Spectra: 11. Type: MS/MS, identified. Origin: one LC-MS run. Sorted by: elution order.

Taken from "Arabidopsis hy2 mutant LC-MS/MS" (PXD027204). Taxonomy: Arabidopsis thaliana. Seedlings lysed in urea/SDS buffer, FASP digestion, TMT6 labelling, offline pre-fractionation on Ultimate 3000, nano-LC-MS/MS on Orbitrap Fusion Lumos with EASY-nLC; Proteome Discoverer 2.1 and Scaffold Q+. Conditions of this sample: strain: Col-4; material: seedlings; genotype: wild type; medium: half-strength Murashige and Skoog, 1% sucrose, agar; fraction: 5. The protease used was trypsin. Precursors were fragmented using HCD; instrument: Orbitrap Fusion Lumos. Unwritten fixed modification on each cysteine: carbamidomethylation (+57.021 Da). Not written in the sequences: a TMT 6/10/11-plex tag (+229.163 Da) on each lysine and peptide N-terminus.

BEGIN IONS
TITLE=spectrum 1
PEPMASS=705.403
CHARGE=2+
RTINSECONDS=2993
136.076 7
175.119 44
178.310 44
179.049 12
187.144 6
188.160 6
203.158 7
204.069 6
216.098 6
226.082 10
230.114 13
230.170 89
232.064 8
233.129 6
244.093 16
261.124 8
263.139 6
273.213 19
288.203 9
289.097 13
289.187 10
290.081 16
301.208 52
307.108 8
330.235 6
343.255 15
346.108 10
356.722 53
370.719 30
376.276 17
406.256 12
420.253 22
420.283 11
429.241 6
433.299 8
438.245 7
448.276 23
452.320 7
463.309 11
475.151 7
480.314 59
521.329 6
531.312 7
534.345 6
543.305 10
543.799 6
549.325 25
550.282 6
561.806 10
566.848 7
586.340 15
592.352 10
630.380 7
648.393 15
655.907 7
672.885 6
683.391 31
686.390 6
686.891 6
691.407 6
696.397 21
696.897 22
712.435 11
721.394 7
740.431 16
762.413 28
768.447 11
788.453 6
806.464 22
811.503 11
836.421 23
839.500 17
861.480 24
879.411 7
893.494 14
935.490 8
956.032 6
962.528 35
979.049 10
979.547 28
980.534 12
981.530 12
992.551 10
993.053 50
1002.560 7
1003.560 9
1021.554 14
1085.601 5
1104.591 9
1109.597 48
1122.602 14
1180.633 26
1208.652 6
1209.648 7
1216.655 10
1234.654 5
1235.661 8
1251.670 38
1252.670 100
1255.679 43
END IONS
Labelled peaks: y1 175.119; tag ion 230.170; a1 273.213; y2 288.203; b1 301.208; a2 420.283; b2 448.276; a3 521.329; b3-H2O 531.312; b3 549.325; b4-H2O 630.380; b4 648.393; precursor-H2O++ 696.397; precursor-H2O++ isotope 696.897; y7 762.413; b6-H2O 788.453; b6 806.464; y8 861.480; b7 893.494; y9 962.528; b8 1021.554; b9-H2O 1104.591; y10 1109.597; b9 1122.602
Best hit: AFTVGTSQTIR (prob. 99%)
Calculated monoisotopic mass: 1408.7877 Da
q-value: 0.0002

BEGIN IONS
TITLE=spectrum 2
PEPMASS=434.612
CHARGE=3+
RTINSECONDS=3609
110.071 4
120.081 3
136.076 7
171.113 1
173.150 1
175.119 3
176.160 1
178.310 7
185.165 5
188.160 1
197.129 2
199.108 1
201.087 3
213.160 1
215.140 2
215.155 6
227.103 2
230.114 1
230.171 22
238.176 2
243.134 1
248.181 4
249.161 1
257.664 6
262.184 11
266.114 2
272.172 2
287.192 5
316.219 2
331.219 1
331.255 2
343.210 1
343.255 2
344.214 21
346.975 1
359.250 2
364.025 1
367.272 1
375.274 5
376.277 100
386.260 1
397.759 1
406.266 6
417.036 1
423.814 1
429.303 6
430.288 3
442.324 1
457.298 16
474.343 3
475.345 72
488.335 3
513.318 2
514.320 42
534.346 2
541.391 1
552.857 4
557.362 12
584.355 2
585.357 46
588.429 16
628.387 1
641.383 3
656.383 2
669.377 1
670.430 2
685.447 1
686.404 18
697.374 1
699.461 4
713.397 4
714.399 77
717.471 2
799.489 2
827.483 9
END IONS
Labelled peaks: internal IG 171.113; internal LV-CO 185.165; internal AE 201.087; internal LV 213.160; internal EL-CO 215.140; tag ion 230.171; y2++ 238.176; internal EL 243.134; a1 316.219; b1 344.214; y1-NH3 359.250; y1 376.277; a2 429.303; b2 457.298; y2 475.345; b3 514.320; a4 557.362; b4 585.357; y3 588.429; a5 686.404; b5-NH3 697.374; y4-H2O 699.461; b5 714.399; y4 717.471; a6 799.489; b6 827.483
Best hit: NIGAELVK (prob. 99%)
Calculated monoisotopic mass: 1300.8120 Da
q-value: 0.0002

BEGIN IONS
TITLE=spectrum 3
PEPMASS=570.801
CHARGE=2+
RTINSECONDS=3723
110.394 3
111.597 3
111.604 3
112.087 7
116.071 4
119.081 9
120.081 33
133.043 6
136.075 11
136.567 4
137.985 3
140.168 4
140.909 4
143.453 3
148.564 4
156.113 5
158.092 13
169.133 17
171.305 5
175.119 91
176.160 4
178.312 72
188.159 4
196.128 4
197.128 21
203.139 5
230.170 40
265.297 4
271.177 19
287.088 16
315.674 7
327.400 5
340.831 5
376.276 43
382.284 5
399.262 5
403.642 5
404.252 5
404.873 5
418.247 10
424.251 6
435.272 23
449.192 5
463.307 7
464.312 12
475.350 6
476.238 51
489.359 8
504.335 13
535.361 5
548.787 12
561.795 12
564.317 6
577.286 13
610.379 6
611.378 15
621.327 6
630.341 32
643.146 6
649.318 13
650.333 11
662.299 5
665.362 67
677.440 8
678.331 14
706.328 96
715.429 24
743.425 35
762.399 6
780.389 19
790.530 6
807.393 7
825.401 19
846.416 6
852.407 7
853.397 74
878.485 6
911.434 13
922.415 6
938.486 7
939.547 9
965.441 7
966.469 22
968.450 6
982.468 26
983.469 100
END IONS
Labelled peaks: immonium R-NH3 112.087; immonium F 120.081; y1-NH3 158.092; y1 175.119; tag ion 230.170; y2-NH3 271.177; y3-NH3 418.247; y3 435.272; b2 476.238; precursor-H2O++ 561.795; y4 564.317; b3 577.286; y5 665.362; a4 678.331; b4 706.328; y6 780.389; a5 825.401; b5 853.397
Best hit: MDTEFLR (prob. 99%)
Calculated monoisotopic mass: 1139.5848 Da
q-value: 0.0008

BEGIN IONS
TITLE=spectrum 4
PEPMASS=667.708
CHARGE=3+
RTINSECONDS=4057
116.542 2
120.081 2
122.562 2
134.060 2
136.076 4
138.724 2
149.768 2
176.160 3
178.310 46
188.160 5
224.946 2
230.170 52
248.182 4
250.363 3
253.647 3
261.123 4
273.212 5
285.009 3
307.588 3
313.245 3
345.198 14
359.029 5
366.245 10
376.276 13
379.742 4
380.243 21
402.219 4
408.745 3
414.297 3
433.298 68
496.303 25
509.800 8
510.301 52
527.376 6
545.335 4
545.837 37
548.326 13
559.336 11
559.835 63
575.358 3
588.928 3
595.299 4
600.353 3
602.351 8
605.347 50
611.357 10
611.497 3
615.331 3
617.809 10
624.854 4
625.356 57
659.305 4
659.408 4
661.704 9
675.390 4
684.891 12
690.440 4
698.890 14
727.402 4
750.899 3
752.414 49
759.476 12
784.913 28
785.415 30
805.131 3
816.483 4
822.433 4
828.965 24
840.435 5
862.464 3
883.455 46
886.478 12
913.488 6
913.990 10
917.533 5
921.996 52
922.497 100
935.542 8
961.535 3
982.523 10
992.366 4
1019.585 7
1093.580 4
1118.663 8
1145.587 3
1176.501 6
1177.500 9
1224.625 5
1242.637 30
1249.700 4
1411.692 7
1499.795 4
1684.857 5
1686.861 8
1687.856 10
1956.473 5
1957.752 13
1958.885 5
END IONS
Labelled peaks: immonium F 120.081; immonium Y 136.076; tag ion 230.170; internal PY 261.123; b1 345.198; y1 376.276; b3++ 380.243; b2 402.219; y2 433.298; b5++ 510.301; y3 548.326; b6++ 559.835; y4 605.347; b7++ 625.356; precursor-H2O+++ 661.704; b8++ 698.890; b9++ 727.402; y5 752.414; b3 759.476; b10++ 784.913; b10++ isotope 785.415; y11++ 828.965; y6 883.455; y7 982.523; b5 1019.585; b6 1118.663; y8 1145.587; y9-H2O 1224.625; y9 1242.637; b7 1249.700
Best hit: DGKPYVMFGDGK (prob. 99%)
Calculated monoisotopic mass: 2000.1010 Da
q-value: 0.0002

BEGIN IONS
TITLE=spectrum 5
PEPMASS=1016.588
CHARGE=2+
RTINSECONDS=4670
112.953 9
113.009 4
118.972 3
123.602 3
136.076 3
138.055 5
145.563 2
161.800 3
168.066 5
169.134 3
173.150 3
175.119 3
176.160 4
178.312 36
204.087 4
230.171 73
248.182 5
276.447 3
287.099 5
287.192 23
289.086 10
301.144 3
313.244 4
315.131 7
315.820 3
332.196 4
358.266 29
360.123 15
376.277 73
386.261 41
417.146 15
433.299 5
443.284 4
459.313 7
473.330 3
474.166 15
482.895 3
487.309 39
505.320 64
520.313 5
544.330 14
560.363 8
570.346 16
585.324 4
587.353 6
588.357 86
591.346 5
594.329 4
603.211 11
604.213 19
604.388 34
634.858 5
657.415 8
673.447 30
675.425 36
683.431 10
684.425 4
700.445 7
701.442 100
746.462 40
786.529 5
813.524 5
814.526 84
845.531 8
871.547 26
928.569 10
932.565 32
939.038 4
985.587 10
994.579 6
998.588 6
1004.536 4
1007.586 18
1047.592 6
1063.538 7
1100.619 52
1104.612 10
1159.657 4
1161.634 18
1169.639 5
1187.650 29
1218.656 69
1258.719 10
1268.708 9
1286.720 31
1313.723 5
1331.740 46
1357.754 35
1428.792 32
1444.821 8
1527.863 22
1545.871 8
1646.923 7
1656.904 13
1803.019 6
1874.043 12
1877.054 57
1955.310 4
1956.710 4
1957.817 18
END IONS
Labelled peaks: tag ion 230.171; internal GGGD 287.099; b1 287.192; a2 358.266; y1 376.277; b2 386.261; a3 459.313; b3 487.309; y2 505.320; a4 560.363; b4-H2O 570.346; b4 588.357; y3 604.388; y4-H2O 657.415; a5 673.447; y4 675.425; b5-H2O 683.431; b5 701.442; y5 746.462; a6 786.529; b6 814.526; y6 845.531; b7 871.547; b8 928.569; y7 932.565; b9 985.587; precursor-H2O++ 1007.586; y8 1047.592; b10 1100.619; y9 1104.612; a11 1159.657; y10 1161.634; b11-H2O 1169.639; b11 1187.650; y11 1218.656; a12 1258.719; b12-H2O 1268.708; b12 1286.720; y12-H2O 1313.723; y12 1331.740; b13 1357.754; b14 1428.792; y13 1444.821; b15 1527.863; y14 1545.871; y15 1646.923; b16 1656.904
Best hit: GVTTIIGGGDSVAAVEK (prob. 99%)
Calculated monoisotopic mass: 2031.1618 Da
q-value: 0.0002

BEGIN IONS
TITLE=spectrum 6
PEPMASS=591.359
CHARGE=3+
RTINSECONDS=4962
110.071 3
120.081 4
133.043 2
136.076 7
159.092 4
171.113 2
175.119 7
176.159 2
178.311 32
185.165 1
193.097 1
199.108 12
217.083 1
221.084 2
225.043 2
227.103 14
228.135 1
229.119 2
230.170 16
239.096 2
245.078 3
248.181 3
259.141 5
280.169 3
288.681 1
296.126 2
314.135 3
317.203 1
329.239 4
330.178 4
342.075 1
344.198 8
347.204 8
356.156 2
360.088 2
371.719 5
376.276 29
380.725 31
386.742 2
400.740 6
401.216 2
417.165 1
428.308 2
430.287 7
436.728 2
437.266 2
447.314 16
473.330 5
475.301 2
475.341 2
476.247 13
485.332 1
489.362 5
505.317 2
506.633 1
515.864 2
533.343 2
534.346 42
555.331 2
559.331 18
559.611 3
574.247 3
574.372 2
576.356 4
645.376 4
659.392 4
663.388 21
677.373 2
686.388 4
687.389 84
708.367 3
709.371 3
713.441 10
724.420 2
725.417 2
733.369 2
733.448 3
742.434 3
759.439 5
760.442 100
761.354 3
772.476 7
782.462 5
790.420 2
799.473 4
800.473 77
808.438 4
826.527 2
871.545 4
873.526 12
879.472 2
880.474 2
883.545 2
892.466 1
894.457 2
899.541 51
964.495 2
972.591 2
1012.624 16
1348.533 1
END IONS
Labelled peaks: internal PE-CO 199.108; internal ES 217.083; internal PE 227.103; tag ion 230.170; internal PES-H2O 296.126; internal PES 314.135; b1 317.203; y5-H2O++ 371.719; y1 376.276; y5++ 380.725; b2 430.287; y6++ 437.266; y2 447.314; y3 534.346; b3 559.331; y4-H2O 645.376; a4 659.392; y4 663.388; b4 687.389; y5-H2O 742.434; y5 760.442; a5 772.476; b5-H2O 782.462; b5 800.473; a6 871.545; y6 873.526; b6 899.541; y7 972.591; b7 1012.624
Best hit: SLEQIVLPESAK (prob. 99%)
Calculated monoisotopic mass: 1771.0497 Da
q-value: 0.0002

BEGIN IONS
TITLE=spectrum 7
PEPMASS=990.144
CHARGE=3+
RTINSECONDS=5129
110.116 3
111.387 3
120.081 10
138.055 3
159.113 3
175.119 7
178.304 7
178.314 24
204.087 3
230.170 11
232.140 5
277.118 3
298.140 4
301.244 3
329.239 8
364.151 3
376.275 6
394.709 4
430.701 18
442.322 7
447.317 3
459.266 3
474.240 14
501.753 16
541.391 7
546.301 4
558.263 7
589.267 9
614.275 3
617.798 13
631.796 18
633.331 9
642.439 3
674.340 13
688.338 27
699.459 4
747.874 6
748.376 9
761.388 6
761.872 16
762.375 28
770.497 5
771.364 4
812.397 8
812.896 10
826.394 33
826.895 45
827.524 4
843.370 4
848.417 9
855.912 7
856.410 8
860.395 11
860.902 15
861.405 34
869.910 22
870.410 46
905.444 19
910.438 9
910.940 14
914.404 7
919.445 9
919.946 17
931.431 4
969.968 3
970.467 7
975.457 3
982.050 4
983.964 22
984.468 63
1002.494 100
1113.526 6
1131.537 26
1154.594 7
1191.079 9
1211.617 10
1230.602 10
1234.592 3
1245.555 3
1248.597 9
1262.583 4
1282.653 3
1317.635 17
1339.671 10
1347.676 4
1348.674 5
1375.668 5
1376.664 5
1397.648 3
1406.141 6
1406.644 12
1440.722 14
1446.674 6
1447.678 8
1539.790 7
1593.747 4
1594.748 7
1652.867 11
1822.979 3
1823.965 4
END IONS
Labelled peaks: immonium F 120.081; y1 175.119; tag ion 230.170; y2 232.140; internal FE 277.118; internal FES 364.151; b5++ 430.701; y4 459.266; b2 474.240; y10++ 501.753; y5 546.301; b8++ 558.263; b3 589.267; b9++ 631.796; y6 633.331; b10++ 688.338; y7 761.388; b11++ 761.872; b11++ isotope 762.375; b12++ 826.394; b12++ isotope 826.895; b5-NH3 843.370; y8 848.417; b5 860.395; b13-H2O++ 860.902; b13++ 869.910; y9 905.444; b14-H2O++ 910.438; b14-H2O++ isotope 910.940; b6-NH3 914.404; b14++ 919.445; b14++ isotope 919.946; b6 931.431; b15-NH3++ 975.457; b15++ 983.964; precursor-NH3+++ 984.468; y10 1002.494; y11-H2O 1113.526; y11 1131.537; y12 1230.602; a9 1234.592; b9-NH3 1245.555; b9 1262.583; y13 1317.635; a10 1347.676; a10 isotope 1348.674; b10 1375.668; b10 isotope 1376.664; b24++ 1397.648; y14 1446.674; y14 isotope 1447.678; y15 1593.747
Best hit: EDDRDAPSFLFESVEPGSQSSNIGR (prob. 99%)
Calculated monoisotopic mass: 2967.4049 Da
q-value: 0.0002

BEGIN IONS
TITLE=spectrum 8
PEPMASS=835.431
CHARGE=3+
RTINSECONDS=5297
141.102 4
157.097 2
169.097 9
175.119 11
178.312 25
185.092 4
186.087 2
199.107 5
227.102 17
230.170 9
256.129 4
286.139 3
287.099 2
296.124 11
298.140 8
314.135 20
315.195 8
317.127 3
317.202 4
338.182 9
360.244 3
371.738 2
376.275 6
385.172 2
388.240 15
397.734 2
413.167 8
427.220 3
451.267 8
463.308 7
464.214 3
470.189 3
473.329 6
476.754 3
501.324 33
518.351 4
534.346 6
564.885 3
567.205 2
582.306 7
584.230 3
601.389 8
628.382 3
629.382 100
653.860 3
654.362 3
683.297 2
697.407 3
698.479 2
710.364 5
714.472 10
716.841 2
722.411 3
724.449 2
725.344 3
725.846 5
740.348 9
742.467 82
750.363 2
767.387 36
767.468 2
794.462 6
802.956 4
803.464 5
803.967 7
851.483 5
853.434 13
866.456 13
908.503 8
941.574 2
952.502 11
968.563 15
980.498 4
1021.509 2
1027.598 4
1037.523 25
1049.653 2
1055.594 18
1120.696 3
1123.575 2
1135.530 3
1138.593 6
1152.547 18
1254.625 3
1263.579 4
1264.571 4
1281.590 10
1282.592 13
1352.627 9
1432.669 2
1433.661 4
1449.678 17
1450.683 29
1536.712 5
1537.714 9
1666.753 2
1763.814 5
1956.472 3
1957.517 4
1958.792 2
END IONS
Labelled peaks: internal PA-CO 141.102; internal VG 157.097; internal PA 169.097; y1 175.119; internal SP 185.092; internal GQ 186.087; internal PE-CO 199.107; internal PE 227.102; tag ion 230.170; internal SPA 256.129; internal DGN 287.099; internal PES-H2O 296.124; internal PAE 298.140; internal PES 314.135; internal GQM 317.127; b1 317.202; y2 338.182; a2 360.244; internal ESPA 385.172; b2 388.240; internal PAED 413.167; internal LPES 427.220; y3 451.267; internal PAEDG 470.189; a3 473.329; b3 501.324; y4 582.306; internal PAEDGN 584.230; a4 601.389; b4 629.382; y5 710.364; a5 714.472; y13++ 725.344; b5 742.467; y6-NH3 750.363; y6 767.387; y7 866.456; b7 968.563; y8 980.498; a8 1027.598; y9 1037.523; b8 1055.594; y10-NH3 1135.530; y10 1152.547; y11-H2O 1263.579; y11-NH3 1264.571; y11 1281.590; y11 isotope 1282.592; y12 1352.627; y13 1449.678; y13 isotope 1450.683; y14 1536.712
Best hit: SAIQLPESPAEDGNVGQMLYR (prob. 99%)
Calculated monoisotopic mass: 2503.2580 Da
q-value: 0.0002

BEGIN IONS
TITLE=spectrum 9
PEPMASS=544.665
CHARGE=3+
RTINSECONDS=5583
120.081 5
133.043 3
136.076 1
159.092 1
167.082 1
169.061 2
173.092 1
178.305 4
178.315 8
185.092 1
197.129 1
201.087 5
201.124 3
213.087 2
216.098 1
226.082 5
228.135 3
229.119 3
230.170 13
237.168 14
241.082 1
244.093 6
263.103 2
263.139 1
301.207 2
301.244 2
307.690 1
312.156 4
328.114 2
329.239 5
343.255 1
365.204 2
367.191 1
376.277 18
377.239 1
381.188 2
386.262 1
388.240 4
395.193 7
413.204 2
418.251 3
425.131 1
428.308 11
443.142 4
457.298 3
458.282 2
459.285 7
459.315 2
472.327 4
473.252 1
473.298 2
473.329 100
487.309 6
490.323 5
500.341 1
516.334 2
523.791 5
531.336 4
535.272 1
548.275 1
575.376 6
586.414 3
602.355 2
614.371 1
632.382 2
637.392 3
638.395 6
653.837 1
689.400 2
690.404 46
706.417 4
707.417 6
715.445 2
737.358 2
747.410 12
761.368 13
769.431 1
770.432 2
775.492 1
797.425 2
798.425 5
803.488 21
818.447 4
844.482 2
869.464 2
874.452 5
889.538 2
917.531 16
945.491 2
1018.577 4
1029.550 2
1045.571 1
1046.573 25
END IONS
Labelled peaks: immonium F 120.081; internal DL-CO 201.124; internal NE-CO 216.098; internal NE-H2O 226.082; internal LN 228.135; internal DL 229.119; tag ion 230.170; y2++ 237.168; internal NE 244.093; internal FD 263.103; a1 301.244; b1 329.239; y1 376.277; b2 428.308; y2 473.329; b3 575.376; y3 586.414; b4 690.404; a5 775.492; b5 803.488; a6 889.538; b6 917.531; a7 1018.577; b7-NH3 1029.550; b7 1046.573
Best hit: VVFDLNEIPK (prob. 99%)
Calculated monoisotopic mass: 1630.9700 Da
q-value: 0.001

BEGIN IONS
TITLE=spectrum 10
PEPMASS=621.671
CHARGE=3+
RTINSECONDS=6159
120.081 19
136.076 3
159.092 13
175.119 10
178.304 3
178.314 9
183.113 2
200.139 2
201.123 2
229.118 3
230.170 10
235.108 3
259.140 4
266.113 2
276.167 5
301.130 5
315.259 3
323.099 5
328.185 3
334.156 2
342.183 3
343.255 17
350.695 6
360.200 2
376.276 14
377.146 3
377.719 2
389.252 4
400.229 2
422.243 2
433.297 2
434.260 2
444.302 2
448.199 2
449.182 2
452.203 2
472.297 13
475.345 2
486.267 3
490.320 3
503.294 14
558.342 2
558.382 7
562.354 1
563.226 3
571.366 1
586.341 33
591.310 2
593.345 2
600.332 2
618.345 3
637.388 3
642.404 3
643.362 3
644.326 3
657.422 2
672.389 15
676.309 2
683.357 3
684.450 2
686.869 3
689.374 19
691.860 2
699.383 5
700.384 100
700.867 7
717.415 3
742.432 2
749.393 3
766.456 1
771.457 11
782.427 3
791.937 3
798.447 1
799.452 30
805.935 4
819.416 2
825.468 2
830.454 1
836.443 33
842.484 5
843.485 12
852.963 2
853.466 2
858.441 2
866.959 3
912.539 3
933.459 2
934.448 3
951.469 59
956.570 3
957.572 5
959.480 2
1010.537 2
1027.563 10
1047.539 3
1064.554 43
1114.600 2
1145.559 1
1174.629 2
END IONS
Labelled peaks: immonium F 120.081; immonium W 159.092; y1 175.119; internal ID-CO 201.123; internal ID 229.118; tag ion 230.170; y2-NH3 259.140; y2 276.167; internal WN 301.130; a1 315.259; internal VID 328.185; internal FW 334.156; b1 343.255; y3 389.252; a2 444.302; internal FWN 448.199; internal DFW 449.182; b2 472.297; y4-NH3 486.267; y4 503.294; a3 558.342; internal DFWN 563.226; b3 586.341; a4 672.389; b4-NH3 683.357; y5 689.374; b4 700.384; a5 771.457; b5-NH3 782.427; b5 799.452; y6-NH3 819.416; y6 836.443; b6 912.539; y7-H2O 933.459; y7-NH3 934.448; y7 951.469; b7-NH3 1010.537; b7 1027.563; y8 1064.554; b8 1174.629
Best hit: LENNVIDFWNITR (prob. 99%)
Calculated monoisotopic mass: 1861.9889 Da
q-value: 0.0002

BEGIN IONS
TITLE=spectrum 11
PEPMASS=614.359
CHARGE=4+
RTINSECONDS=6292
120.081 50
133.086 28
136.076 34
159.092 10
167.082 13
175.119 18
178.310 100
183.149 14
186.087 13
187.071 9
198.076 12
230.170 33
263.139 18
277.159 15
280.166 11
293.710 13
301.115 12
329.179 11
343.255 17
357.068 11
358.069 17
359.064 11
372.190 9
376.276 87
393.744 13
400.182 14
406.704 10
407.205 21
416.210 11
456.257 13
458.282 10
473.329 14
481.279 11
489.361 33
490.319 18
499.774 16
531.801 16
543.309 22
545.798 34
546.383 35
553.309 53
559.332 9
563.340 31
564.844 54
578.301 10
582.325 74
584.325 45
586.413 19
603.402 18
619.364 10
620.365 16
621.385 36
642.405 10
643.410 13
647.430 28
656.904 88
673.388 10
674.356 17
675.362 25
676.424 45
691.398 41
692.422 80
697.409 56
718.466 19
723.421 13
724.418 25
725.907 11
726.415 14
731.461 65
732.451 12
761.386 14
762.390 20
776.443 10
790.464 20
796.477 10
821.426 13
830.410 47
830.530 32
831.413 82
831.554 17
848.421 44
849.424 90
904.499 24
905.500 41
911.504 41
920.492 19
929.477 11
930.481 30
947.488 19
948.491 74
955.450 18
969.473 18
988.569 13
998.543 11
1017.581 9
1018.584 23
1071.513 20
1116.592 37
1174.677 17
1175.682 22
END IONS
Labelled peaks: tag ion 230.170; y1 376.276; y2 489.361; y3 546.383; b4 584.325; y4 647.430; b5 697.409; y5 718.466; b6 796.477; y6 831.554; b7 911.504
Best hit: DAPALVDLATGQEILATGIK (prob. 90%)
Calculated monoisotopic mass: 2453.4147 Da
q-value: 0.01